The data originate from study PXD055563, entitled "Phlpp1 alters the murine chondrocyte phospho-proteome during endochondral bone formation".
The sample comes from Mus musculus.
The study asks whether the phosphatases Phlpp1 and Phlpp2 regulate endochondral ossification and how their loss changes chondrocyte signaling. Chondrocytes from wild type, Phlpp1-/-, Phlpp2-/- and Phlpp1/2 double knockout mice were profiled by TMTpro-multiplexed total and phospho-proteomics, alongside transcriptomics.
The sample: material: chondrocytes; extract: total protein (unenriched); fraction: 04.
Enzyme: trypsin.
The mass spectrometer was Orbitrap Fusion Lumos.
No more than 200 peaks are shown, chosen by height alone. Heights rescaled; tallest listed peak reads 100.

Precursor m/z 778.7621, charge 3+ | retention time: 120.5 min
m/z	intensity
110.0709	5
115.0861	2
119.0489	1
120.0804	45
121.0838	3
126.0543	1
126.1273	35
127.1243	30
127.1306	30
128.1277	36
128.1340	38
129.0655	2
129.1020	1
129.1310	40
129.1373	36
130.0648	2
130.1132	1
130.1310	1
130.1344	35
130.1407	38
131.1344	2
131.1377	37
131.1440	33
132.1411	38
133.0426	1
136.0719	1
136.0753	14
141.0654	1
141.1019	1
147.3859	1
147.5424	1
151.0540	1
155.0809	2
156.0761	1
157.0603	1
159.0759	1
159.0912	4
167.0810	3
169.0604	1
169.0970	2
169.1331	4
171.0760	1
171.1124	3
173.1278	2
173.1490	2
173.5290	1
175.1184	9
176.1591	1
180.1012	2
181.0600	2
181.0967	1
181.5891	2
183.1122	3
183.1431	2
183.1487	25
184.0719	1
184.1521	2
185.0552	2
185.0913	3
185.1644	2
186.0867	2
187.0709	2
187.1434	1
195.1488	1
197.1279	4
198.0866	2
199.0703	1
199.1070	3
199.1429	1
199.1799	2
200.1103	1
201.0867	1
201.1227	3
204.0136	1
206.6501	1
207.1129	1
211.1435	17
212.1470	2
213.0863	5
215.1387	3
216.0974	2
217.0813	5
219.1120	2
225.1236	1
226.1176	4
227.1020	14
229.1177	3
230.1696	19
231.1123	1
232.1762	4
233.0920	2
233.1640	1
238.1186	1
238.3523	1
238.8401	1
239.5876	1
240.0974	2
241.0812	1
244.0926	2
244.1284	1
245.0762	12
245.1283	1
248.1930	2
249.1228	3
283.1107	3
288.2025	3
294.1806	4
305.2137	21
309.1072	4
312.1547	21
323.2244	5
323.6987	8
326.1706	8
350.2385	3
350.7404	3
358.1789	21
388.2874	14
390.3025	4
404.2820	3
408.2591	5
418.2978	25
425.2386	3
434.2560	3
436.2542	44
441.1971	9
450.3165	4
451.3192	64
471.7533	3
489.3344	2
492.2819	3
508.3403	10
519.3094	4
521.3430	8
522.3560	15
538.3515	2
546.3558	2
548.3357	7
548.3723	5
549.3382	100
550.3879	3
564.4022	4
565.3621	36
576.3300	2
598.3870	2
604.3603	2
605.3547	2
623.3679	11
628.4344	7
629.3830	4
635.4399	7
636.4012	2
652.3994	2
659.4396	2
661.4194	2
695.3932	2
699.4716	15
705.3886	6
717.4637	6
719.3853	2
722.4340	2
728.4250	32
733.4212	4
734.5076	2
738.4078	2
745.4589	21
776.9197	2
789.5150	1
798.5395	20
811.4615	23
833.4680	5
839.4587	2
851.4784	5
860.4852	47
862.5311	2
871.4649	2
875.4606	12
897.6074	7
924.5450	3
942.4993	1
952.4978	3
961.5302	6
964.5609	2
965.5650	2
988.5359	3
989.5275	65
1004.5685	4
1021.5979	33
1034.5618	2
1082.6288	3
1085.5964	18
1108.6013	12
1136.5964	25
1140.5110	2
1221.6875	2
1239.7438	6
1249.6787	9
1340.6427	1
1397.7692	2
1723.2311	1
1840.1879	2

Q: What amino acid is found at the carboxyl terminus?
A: That is lysine (K).

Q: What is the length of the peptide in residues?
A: Peptide length = 14 residues.

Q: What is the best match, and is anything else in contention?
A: (tmtpro)-MLPVDEFLPIM(ox)YNK(tmtpro)
ID confidence: 0.99

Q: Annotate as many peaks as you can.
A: imm F (120.08), imm F isotope (121.08), reporter (126.13), reporter (127.12), reporter (127.13), reporter (128.13), reporter (128.13), reporter (129.13), reporter (129.14), reporter (130.13), reporter (130.13), reporter (130.14), reporter (131.13), reporter (131.14), reporter (131.14), reporter (132.14), imm Y (136.08), internal-PV-CO (169.13), internal-LP-CO (183.15), internal-LP-CO isotope (184.15), internal-PV (197.13), internal-LP (211.14), internal-LP isotope (212.15), internal-DE-CO (217.08), internal-DE (245.08), whole tag (305.21), internal-PVD (312.15), internal-PIM(ox) (358.18), a1 (408.26), internal-LPVD (425.24), b1 (436.25), internal-PVDE (441.20), y1 (451.32), a2 (521.34), y2-NH3 (548.34), b2 (549.34), y2 (565.36), a4 (717.46), y3 (728.43), b4 (745.46), y4-CH4SO (811.46), b5 (860.49), y4 (875.46), y5-CH4SO (924.55), a6 (961.53), y5 (988.54), b6 (989.53), y6-CH4SO (1021.60), y6 (1085.60), a7 (1108.60), b7 (1136.60), a8 (1221.69), b8 (1249.68)

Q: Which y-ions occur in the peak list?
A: y1, y2, y3, y4, y5 and y6.

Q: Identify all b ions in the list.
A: b1, b2, b4, b5, b6, b7 and b8.